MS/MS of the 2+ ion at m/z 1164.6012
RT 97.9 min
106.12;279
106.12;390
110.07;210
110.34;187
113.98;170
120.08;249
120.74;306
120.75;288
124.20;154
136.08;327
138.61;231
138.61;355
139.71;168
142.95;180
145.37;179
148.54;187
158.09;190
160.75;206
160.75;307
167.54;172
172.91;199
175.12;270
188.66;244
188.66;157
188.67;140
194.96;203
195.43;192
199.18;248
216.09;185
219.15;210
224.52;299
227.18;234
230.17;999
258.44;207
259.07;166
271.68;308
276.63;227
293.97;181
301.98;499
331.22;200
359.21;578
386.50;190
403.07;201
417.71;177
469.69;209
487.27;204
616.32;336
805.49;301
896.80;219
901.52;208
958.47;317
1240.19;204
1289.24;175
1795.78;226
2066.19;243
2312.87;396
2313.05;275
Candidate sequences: {"[TMT6plex]-EQENLDSYVTDLLFVSAR": "good"}
PTMs: a TMT 6/10/11-plex tag on the N-terminus | Molecular formula: C100[13C]4H163N24[15N]O35 | Explained intensity: 27% | Backbone bonds with an ion: 6 of 17 | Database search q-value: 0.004 | Order not fixed by the main ion series: N4-D6, S7-D11, L12-A17
Fragment ions: 230.17 [intact tag], 359.21 [b1], 616.32 [b3], 136.08 [Y immonium], 958.47 [b6], 805.49 [y7], 175.12 [y1], 120.08 [F immonium], 487.27 [b2], 331.22 [a1], 158.09 [y1-17]

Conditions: Source organism: Drosophila melanogaster. Recorded for this sample: material: whole embryos; time: 3-5 h after egg laying (post-MZT); extract: iPOND streptavidin pull-down of EdU-labelled nascent chromatin; multiplexed conditions: EdU pulse and thymidine chase replicates. Proteolysis was carried out with trypsin. These are HCD spectra.